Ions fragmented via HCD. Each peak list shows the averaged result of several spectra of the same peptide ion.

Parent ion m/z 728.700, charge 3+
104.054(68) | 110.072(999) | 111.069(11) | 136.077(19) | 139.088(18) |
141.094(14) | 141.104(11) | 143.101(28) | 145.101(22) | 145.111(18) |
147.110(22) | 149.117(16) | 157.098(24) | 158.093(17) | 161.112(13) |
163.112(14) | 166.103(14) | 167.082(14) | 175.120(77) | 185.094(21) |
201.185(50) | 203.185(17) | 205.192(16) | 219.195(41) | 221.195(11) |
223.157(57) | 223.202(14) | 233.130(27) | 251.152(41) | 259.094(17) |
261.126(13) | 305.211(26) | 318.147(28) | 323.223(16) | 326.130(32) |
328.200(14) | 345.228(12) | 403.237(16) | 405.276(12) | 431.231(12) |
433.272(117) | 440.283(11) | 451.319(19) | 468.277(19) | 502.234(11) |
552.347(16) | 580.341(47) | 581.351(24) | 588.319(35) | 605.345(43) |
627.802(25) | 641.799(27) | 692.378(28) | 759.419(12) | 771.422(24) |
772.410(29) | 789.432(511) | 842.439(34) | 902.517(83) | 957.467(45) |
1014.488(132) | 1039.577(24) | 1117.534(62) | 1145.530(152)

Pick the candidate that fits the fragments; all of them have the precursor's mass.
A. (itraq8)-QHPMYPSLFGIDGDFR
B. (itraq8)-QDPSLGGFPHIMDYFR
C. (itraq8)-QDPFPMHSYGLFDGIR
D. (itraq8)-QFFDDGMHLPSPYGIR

Candidate D, (itraq8)-QFFDDGMHLPSPYGIR. Matched b and y ions: 3 for A, 4 for B, 3 for C and 14 for D.

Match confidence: 0.99
Annotated peaks: y1 175.12, y3 345.23, y5 605.35, y6 692.38, y7 789.43, y8 902.52, y9 1039.58, b1 433.27, b2 580.34, b4 842.44, b5 957.47, b6 1014.49, b7 1145.53, b8++ 641.80, y1-NH3 158.09, y3-NH3 328.20, y5-NH3 588.32, y7-H2O 771.42, y7-NH3 772.41, a1 405.28, a2 552.35, a7 1117.53, int(PS-CO) 157.10, int(PS-H2O) 167.08, int(PS) 185.09, int(HL-CO) 223.16, int(PY-CO) 233.13, int(HL) 251.15, int(PY) 261.13, int(PYG) 318.15, int(GMH) 326.13, int(PYGI) 431.23, int(PSPYG) 502.23, immonium M 104.05, immonium H 110.07, immonium Y 136.08, cleaved tag 305.21, b2 isotope 581.35